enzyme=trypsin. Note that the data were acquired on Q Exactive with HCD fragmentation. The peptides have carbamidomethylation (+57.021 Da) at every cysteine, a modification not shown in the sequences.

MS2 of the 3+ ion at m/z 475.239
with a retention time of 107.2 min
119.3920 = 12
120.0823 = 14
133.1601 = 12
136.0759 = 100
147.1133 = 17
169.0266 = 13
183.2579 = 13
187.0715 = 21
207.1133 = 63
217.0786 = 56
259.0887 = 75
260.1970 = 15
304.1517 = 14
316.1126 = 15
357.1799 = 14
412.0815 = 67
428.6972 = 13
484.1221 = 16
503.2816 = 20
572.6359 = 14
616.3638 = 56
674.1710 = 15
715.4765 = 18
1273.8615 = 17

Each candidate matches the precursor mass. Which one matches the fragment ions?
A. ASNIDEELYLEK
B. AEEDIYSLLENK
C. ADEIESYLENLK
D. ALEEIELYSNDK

(C)
Ion matches (b and y): 1 for A, 3 for B, 6 for C and 1 for D.

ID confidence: very strong
Peak assignments: 136.08 [Y immonium], 147.11 [y1], 187.07 [b2], 260.20 [y2], 316.11 [b3], 503.28 [y4], 616.36 [y5]